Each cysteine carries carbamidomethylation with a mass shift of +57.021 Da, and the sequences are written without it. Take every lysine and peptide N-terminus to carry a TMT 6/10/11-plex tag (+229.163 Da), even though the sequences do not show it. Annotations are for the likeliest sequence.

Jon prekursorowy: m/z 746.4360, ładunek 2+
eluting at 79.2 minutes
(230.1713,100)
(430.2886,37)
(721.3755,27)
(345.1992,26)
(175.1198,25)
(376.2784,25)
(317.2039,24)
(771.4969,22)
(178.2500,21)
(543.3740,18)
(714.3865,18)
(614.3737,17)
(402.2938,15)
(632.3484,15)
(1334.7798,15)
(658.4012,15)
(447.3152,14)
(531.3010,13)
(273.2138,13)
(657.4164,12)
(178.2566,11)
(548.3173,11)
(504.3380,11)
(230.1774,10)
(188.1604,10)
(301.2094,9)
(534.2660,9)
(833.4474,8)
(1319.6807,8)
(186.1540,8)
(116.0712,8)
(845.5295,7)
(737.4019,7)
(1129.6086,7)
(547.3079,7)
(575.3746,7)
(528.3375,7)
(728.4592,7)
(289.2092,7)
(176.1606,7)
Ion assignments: 230.1713 is tag ion | 273.2138 is a1 | 301.2094 is b1 | 376.2784 is y1 | 430.2886 is y2-NH3 | 447.3152 is y2 | 504.3380 is y3 | 575.3746 is y4 | 657.4164 is y5-NH3 | 721.3755 is b5 | 771.4969 is y6
Sequence: AFSADPVAGAK
Estimated probability: 99%
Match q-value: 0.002
Protein's organism: Desulfitobacterium hafniense
Observed mass: 1490.857 Da
Order taken from the database: F2-D5, P6-V7

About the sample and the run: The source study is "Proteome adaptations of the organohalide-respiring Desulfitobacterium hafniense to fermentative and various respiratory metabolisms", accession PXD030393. The sample was sourced from Desulfitobacterium hafniense DCB-2. Experimental condition: strain: DCB-2; material: cells; extract: OFF-Gel peptide fraction; fraction: 06. Proteins were subjected to digestion with trypsin. Fragmentation by HCD; spectra measured on Orbitrap Fusion Lumos.